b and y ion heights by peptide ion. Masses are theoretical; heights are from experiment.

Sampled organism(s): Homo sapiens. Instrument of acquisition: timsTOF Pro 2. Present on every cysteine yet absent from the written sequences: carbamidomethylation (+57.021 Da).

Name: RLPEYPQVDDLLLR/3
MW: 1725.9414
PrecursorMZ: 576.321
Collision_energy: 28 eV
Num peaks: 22
270.192 42 b2
288.203 24 y2
330.179 44 b5^2
378.706 40 b6^2
401.287 27 y3
422.250 64 y7^2
442.735 55 b7^2
492.269 20 b8^2
496.288 100 b4
514.371 67 y4
534.806 80 y9^2
607.296 25 b10^2
616.338 37 y10^2
629.398 24 y5
659.351 97 b5
720.380 50 b12^2
729.385 17 y12^2
744.425 55 y6
843.493 35 y7
884.462 49 b7
971.552 8 y8
1068.605 25 y9

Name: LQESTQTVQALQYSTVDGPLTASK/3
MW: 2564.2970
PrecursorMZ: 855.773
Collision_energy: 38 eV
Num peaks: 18
234.145 32 y2
242.150 44 b2
305.182 100 y3
371.193 39 b3
406.230 42 y4
559.272 56 b5
616.366 36 y6
619.817 68 y12^2
673.388 71 y7
687.331 15 b6
788.378 35 b7
788.415 65 y8
887.447 21 b8
887.483 41 y9
988.531 61 y10
1075.563 35 y11
1086.543 17 b10
1366.685 56 y13

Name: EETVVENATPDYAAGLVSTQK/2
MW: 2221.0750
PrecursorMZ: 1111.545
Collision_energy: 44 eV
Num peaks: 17
259.092 66 b2
360.140 57 b3
376.219 65 y3
459.209 100 b4
463.251 88 y4
558.277 55 b5
562.320 81 y5
675.404 24 y6
687.320 43 b6
732.425 54 y7
801.362 27 b7
803.462 27 y8
872.400 54 b8
874.499 23 y9
973.447 73 b9
1249.642 11 y12
1350.690 11 y13

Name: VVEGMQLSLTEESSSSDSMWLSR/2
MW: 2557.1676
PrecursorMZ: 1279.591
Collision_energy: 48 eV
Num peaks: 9
516.249 60 b5
561.314 79 y4
757.391 100 b7
779.387 23 y6
844.423 26 b8
957.507 84 b9
981.446 53 y8
1242.542 28 y11
1316.640 26 b12

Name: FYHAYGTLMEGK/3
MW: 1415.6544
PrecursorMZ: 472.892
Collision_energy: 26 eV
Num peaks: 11
333.177 67 y3
448.198 79 b3
464.217 45 y4
519.235 19 b4
553.769 72 y10^2
577.301 17 y5
678.349 17 y6
682.298 19 b5
739.320 19 b6
840.367 100 b7
898.434 60 y8

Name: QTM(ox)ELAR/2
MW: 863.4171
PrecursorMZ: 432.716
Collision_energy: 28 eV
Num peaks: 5
246.156 98 y2
359.240 38 y3
488.283 100 y4
635.318 16 y5
736.366 56 y6

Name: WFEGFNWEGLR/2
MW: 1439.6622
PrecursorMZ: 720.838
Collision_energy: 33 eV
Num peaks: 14
288.203 14 y2
334.155 100 b2
345.224 84 y3
463.198 68 b3
474.267 33 y4
660.346 77 y5
667.287 41 b5
774.389 88 y6
781.330 14 b6
921.458 61 y7
978.479 64 y8
1096.452 17 b8
1107.522 88 y9
1254.590 62 y10

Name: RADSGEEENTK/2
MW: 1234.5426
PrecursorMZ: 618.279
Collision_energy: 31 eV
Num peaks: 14
248.160 85 y2
343.172 85 b3
362.203 100 y3
430.204 45 b4
487.226 62 b5
491.246 70 y4
616.269 57 b6
620.289 62 y5
745.311 74 b7
874.354 87 b8
893.385 19 y8
988.397 40 b9
1079.449 19 y10
1089.444 43 b10

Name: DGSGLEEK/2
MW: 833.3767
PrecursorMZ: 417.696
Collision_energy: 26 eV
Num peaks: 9
260.088 28 b3
276.155 24 y2
317.109 26 b4
405.198 100 y3
430.193 21 b5
518.282 76 y4
575.304 74 y5
662.336 86 y6
719.357 48 y7

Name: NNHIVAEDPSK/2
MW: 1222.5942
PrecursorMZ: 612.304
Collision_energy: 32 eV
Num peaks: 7
331.198 83 y3
366.152 100 b3
446.225 47 y4
646.304 76 y6
649.342 17 b6
745.373 37 y7
893.411 34 b8

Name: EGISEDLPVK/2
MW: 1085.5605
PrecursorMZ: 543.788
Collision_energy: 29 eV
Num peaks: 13
246.181 21 y2
300.155 30 b3
343.234 61 y3
456.318 91 y4
516.230 14 b5
571.345 74 y5
631.257 6 b6
700.388 98 y6
744.341 21 b7
787.420 100 y7
841.394 21 b8
900.504 13 y8
957.525 17 y9

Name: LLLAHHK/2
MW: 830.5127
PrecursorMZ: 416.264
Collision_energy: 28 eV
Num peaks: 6
227.175 14 b2
284.172 86 y2
421.231 21 y3
492.268 14 y4
605.352 100 y5
718.436 47 y6

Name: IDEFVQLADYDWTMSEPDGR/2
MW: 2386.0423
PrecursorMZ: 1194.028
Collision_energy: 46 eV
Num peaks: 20
229.118 33 b2
232.140 55 y2
347.167 25 y3
358.161 34 b3
444.220 81 y4
505.229 40 b4
573.263 51 y5
604.298 39 b5
660.295 100 y6
732.356 45 b6
791.335 31 y7
845.440 25 b7
892.383 54 y8
916.477 28 b8
1031.504 24 b9
1078.462 30 y9
1193.489 11 y10
1194.568 73 b10
1309.595 15 b11
1356.552 39 y11

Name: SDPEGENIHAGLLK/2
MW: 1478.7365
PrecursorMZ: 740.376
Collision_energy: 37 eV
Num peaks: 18
203.066 45 b2
260.197 27 y2
300.119 56 b3
429.162 100 b4
430.302 54 y4
486.183 29 b5
501.340 64 y5
615.226 13 b6
638.398 66 y6
729.269 26 b7
751.482 27 y7
842.353 25 b8
865.525 35 y8
979.412 25 b9
994.568 12 y9
1050.449 12 b10
1051.589 53 y10
1220.554 14 b12